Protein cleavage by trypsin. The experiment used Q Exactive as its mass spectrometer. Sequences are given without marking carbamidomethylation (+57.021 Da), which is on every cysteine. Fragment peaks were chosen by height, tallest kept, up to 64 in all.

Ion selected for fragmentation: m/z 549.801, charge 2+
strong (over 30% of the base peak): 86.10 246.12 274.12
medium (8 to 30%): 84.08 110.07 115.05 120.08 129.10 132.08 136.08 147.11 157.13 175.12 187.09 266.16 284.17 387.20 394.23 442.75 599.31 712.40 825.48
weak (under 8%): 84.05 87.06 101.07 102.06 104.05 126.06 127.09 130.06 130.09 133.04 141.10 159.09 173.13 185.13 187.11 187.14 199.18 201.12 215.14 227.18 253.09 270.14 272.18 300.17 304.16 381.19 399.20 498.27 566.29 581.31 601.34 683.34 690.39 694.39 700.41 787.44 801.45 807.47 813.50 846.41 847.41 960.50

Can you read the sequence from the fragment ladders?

The precursor, m/z 549.801 with charge state 2+, has neutral mass 1097.587 Da.

Stepping through the y ions from the C-terminus, beginning from water plus a proton (19.018):
y1 147.11: +128.09 = K
y2 284.17: +137.06 = H
y3 399.20: +115.03 = D
y4 498.27: +99.07 = V
y5 599.31: +101.04 = T
y6 712.40: +113.09 = L/I
y7 825.48: +113.08 = L/I
How far from the last y ion to MH+? 273.11 = possibly C(+57.02) + L/I, or S + W

b ladder from the N-terminus, baseline proton = 1.007:
b2 274.12: +273.11 = possibly C(+57.02) + L/I, or S + W
b3 387.20: +113.08 = L/I

These singly charged ions give only part of the sequence: [273.11 Da]LLTVDHK. Leu and Ile weigh the same, so both are written L.

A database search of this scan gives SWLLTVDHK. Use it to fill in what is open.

SW weighs 273.111, for the gap of 273.11.
Whole peptide: calculated 1097.587 Da, measured 1097.587.

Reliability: 99%
Fragment assignments: 84.08: K-17 immonium; 86.10: L/I immonium; 110.07: H immonium; 129.10: y1-18; 130.09: y1-17; 147.11: y1; 159.09: W immonium; 173.13: internal TV-28; 187.14: internal LT-28; 199.18: internal LL-28; 201.12: internal TV; 215.14: internal LT; 227.18: internal LL; 246.12: a2; 253.09: internal DH; 266.16: y2-18; 272.18: internal WL-28; 274.12: b2; 284.17: y2; 300.17: internal WL; 381.19: y3-18; 387.20: b3; 399.20: y3; 498.27: y4; 581.31: y5-18; 599.31: y5; 694.39: y6-18; 712.40: y6; 807.47: y7-18; 825.48: y7